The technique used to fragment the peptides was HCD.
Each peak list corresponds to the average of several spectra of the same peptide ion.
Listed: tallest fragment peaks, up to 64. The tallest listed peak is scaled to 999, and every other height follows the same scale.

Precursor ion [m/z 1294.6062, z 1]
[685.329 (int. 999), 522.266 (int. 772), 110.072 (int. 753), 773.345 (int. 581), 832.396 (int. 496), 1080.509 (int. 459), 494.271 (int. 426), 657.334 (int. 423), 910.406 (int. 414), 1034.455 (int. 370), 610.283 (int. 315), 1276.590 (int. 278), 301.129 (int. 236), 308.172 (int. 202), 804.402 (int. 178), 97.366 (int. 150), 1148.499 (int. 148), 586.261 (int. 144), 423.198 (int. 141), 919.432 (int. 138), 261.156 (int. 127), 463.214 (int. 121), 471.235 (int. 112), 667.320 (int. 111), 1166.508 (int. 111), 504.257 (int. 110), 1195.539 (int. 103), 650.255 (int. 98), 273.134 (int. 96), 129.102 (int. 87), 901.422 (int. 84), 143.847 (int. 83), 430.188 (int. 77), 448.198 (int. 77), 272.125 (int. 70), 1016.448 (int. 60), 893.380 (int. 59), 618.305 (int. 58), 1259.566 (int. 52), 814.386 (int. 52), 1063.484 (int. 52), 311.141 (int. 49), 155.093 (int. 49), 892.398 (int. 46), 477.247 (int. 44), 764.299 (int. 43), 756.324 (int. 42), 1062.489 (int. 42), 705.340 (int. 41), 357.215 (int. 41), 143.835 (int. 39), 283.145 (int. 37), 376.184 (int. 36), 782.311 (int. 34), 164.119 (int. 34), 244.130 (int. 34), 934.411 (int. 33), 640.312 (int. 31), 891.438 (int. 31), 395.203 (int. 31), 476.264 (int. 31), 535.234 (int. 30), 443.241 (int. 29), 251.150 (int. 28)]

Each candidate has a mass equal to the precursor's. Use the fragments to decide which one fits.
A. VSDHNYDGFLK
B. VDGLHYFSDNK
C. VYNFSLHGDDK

Result: B, VDGLHYFSDNK.

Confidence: very high
Matched peaks:
ion	m/z
b6	685.329
b5	522.266
imm. H	110.072
y6	773.345
b7	832.396
y9	1080.509
a5	494.271
a6	657.334
y7	910.406
b9	1034.455
y5	610.283
p-18	1276.590
int(HY)	301.129
int(GLH)	308.172
a7	804.402
b10	1148.499
int(DGLH)	423.198
b8	919.432
y2	261.156
y4	463.214
int(GLHY)	471.235
b6-18	667.320
b5-18	504.257
y10	1195.539
int(HY-28)	273.134
y1-18	129.102
b8-18	901.422
int(HYF)	448.198
b3	272.125
b9-18	1016.448
y7-17	893.380
b7-18	814.386
y9-17	1063.484
int(YF)	311.141
y7-18	892.398
y6-17	756.324
y9-18	1062.489
int(YF-28)	283.145
y3	376.184
a3	244.130
a8	891.438
int(HYFS)	535.234
int(LH)	251.150